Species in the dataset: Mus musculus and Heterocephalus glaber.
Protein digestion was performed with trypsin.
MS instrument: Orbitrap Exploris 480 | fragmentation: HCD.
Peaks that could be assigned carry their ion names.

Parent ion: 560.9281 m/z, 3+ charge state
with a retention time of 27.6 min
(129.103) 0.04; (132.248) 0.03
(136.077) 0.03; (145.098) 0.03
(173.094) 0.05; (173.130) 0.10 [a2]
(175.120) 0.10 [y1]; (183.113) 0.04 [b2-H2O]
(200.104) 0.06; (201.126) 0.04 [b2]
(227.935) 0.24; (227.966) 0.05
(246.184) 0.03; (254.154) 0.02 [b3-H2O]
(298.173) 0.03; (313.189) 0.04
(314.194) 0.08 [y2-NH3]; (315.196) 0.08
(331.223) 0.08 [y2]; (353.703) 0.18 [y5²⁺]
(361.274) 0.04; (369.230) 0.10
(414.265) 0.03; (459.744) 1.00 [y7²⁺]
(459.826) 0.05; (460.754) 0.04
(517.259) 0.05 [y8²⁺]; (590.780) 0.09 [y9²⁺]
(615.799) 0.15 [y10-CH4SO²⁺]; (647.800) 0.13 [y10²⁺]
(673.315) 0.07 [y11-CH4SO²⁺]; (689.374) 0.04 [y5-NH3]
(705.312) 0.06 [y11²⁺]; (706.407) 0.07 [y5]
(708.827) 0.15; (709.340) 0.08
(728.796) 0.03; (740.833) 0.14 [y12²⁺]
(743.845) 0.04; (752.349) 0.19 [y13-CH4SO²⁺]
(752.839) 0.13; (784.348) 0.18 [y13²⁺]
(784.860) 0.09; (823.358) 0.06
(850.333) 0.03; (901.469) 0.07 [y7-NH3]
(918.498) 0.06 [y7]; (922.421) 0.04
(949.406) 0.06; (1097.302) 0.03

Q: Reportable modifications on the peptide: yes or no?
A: Yes, the peptide bears oxidation on M6.

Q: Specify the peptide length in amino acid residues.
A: Residues: 14.

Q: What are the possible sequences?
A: LSADNM(ox)DPDFVERR
Confidence in the match: 99%

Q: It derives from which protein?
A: Sorting nexin-4 (Snx4, Q91YJ2, Mus musculus), residues 141 to 154; number of other genes with the same peptide: 2.

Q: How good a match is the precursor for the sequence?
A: m/z calculated: 560.9264. Resulting error: +3.1 ppm.